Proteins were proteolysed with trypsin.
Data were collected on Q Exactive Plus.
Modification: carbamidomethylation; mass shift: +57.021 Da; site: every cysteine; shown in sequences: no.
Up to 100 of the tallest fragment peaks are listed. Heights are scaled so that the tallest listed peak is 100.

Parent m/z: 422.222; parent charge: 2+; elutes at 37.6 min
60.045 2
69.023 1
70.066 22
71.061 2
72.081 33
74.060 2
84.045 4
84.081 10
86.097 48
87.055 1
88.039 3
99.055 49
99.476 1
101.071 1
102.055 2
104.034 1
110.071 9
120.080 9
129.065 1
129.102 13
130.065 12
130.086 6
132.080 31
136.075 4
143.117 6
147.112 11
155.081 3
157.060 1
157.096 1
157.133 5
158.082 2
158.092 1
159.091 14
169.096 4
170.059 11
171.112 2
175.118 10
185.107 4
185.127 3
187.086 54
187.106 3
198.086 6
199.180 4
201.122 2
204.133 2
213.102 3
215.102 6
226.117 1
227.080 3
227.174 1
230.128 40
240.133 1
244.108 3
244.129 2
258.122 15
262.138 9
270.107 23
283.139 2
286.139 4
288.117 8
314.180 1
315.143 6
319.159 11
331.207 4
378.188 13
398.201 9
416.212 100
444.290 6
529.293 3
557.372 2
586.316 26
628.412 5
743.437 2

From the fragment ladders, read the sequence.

Precursor at m/z 422.222 and 2+, hence neutral mass 842.429 Da.

The y ions, taken from the C-terminus, build up from water plus a proton (19.018):
y1 147.112: +128.094 = K
y2 262.138: +115.026 = D
y3 319.159: +57.021 = G
y4 416.212: +97.053 = P
y5 529.293: +113.081 = L/I
y6 586.316: +57.023 = G
Spacing between the final y ion and MH+: 257.12 = a gap (could be A + W, or E + K, or E + Q, in either order)

Here is the b series, read from the N-terminus and starting from a proton (1.007):
b2 258.122: +257.115 = a gap (could be A + W, or E + Q, in either order)
b3 315.143: +57.021 = G

These singly charged ions give only part of the sequence: <gap 257.115>GLPGDK. Read L as L or I.

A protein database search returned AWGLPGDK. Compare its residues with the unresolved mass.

257.115 = AW (calculated 257.116)
Calculated mass 842.429 Da; observed 842.429 Da.

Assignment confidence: 0.99
Identified fragments: 147.112 is y1, 262.138 is y2, 319.159 is y3, 416.212 is y4, 529.293 is y5, 586.316 is y6, 258.122 is b2, 315.143 is b3, 129.102 is y1-H2O, 130.086 is y1-NH3, 244.129 is y2-H2O, 398.201 is y4-H2O, 378.188 is y7-NH3++, 230.128 is a2, 143.117 is int. GL-CO, 155.081 is int. PG, 171.112 is int. GL, 244.108 is int. WG, 270.107 is int. PGD, 70.066 is imm P, 84.081 is imm K-NH3, 86.097 is imm L/I, 88.039 is imm D, 159.091 is imm W